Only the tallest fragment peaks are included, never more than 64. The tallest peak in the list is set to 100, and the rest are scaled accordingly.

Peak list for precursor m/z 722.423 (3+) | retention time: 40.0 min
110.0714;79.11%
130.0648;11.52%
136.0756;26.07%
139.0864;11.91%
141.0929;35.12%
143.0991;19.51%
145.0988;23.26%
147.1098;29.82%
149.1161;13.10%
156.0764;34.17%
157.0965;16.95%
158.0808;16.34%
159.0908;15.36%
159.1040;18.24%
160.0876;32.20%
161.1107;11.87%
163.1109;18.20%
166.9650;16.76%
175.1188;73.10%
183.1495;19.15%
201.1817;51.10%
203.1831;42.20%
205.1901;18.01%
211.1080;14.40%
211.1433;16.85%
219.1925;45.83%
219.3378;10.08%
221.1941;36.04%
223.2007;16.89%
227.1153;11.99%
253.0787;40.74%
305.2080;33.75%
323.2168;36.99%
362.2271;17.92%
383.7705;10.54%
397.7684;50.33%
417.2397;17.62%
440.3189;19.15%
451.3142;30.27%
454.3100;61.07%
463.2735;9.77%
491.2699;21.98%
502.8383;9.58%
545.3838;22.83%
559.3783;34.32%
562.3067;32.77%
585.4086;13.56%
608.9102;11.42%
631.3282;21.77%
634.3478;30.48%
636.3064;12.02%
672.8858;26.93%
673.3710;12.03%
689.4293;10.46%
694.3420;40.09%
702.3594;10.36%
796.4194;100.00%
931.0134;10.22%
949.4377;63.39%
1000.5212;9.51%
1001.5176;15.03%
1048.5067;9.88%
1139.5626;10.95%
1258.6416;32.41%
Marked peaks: y1 +R at 175.1188, y5 at 636.3064, y8 +PSE at 949.4377, y9 +V at 1048.5067, y11 +PI at 1258.6416, b1 +[iTRAQ8plex]-G at 362.2271, b2++ +K[iTRAQ8plex] at 397.7684, b3++ +I at 454.3100, b4++ +P at 502.8383, b5++ +I at 559.3783, b6++ +V at 608.9102
Proposed sequence: [iTRAQ8plex]-GK[iTRAQ8plex]IPIVPSEAFQDR (0.99)
Modifications: an iTRAQ 8-plex tag on the N-terminus and an iTRAQ 8-plex tag on K2
Molecular formula: C84[13C]14H161N25[15N]2O27
Calculated monoisotopic mass: 2164.2466 Da
Matched intensity: 22%
Backbone bonds with an ion: 8 of 13
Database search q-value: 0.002
Neutral mass: 2164.247 Da
Termini: one end was not made by the enzyme
Order taken from the database: P7-E9, A10-D13

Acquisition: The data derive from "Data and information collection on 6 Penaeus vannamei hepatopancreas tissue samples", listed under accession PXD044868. The sample was prepared from Penaeus vannamei. Experimental condition: material: hepatopancreas; treatment: white spot syndrome virus infection; time: 12 h post infection. Cleaved with trypsin. Acquisition instrument: Q Exactive HF.